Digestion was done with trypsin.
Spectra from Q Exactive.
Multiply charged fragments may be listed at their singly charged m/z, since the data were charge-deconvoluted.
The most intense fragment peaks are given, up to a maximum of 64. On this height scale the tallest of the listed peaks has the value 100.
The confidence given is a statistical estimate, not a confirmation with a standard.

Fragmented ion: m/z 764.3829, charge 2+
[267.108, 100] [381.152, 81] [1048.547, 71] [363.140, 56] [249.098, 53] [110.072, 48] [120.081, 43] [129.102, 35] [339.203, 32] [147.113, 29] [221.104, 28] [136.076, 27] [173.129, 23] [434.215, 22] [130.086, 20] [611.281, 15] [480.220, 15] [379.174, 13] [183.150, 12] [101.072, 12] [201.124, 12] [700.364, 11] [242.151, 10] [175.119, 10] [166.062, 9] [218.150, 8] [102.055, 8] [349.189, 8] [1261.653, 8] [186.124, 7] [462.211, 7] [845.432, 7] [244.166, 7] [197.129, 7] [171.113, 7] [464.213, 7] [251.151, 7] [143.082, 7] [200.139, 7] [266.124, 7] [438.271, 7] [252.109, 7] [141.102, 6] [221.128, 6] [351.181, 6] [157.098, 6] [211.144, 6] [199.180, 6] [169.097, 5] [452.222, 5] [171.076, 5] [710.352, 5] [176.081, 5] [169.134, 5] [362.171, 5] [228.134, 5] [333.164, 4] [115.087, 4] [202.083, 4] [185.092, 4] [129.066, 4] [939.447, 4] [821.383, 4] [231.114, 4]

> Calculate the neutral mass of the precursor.
The value is 1526.751 Da, the product of (m/z − 1.00728) and 2.

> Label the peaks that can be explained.
147.113  y1
218.150  y2
349.189  y3
464.213  y4
611.281  y5
710.352  y6
1048.547  y9
1261.653  y11
267.108  b2
381.152  b3
480.220  b4
129.102  y1-18
130.086  y1-17
200.139  y2-18
201.124  y2-17
821.383  y7-17
249.098  b2-18
363.140  b3-18
462.211  b4-18
102.055  a1
452.222  a4
169.134  internal-VP-28
183.150  internal-PL-28
197.129  internal-VP
211.144  internal-PL
228.134  internal-QV
242.151  internal-LQ
252.109  internal-HN
339.203  internal-PLQ
362.171  internal-VFD
438.271  internal-VPLQ
700.364  internal-PLQVFD
101.072  Imm-Q
110.072  Imm-H
120.081  Imm-F

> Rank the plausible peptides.
EHNVPLQVFDMAK
Match confidence: secure